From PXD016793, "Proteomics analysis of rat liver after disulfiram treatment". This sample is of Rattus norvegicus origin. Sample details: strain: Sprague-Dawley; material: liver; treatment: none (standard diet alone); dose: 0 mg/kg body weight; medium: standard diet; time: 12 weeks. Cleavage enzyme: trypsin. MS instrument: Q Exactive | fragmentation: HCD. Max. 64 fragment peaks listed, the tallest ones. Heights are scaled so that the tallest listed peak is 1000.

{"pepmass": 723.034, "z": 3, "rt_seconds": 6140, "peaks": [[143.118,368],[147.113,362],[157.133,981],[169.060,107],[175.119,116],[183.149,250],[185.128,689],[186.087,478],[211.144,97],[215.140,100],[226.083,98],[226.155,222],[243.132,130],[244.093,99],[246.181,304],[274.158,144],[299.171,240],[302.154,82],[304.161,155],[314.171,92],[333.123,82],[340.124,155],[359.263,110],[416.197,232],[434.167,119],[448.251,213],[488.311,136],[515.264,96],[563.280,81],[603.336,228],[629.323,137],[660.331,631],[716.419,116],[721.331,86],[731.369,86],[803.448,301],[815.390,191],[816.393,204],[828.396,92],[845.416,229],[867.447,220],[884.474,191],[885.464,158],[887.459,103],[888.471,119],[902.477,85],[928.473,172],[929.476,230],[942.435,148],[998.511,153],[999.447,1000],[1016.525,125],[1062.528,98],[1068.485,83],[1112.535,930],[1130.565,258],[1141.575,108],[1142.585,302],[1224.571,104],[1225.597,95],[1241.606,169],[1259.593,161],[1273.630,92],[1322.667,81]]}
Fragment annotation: b2-17 (169.060) | y1 (175.119) | b2 (186.087) | b3 (299.171) | internal M(ox)AN (333.123) | internal TM(ox)AN (434.167) | y4 (448.251) | y5 (563.280) | b6 (660.331) | b7 (731.369) | b8-17 (828.396) | b8 (845.416) | y10 (942.435) | y11 (999.447) | y12 (1112.535) | y13 (1225.597) | b13 (1322.667)
Best match: GQILTM(ox)ANPIIGN(-nh3)GGAPDTTAR, leaning
Measured neutral mass: 2166.080 Da